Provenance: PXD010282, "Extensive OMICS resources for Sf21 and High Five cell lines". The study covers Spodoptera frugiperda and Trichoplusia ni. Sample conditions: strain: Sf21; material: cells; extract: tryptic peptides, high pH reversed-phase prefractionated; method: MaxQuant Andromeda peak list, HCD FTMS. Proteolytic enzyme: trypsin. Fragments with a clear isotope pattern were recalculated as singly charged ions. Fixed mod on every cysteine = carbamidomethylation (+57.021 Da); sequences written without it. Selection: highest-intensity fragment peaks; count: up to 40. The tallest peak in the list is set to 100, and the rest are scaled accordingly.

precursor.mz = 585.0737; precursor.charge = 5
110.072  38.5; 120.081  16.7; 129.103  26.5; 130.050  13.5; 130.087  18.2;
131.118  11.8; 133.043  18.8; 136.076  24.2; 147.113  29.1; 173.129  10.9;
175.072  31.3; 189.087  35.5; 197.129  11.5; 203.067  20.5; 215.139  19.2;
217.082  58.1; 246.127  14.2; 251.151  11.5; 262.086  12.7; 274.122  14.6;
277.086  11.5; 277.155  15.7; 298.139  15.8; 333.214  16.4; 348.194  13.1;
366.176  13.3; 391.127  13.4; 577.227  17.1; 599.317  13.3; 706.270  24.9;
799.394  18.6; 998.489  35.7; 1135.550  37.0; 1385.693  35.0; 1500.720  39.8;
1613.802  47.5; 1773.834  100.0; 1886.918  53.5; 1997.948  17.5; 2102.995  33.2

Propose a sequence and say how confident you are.
DSLNM[+15.9949]EISELCLDHLHAQAEHESVK
Match probability: 0.99

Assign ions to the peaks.
y15 1773.834
SE internal 217.082
y16 1886.918
y14 1613.802
y13 1500.720
imm. H 110.072
y10 1135.550
y9 998.489
SE-28 internal 189.087
y12 1385.693
y18 2102.995
a2 175.072
y1 147.113
y1-18 129.103
b6 706.270
b2 203.067
imm. C(cam) 133.043
y7 799.394
y1-17 130.087
y17-18 1997.948
b5 577.227
y3 333.214
b3-18 298.139
LC internal 274.122
LC-28 internal 246.127
NM[+15.9949]E internal 391.127
LDH internal 366.176
y5 599.317
NM[+15.9949] internal 262.086
HL internal 251.151
M[+15.9949]E internal 277.086

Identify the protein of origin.
GTPase-GDP dissociation stimulator vimar (LOC118282475, A0A2H1VCX0, Spodoptera frugiperda), residues 232 to 256.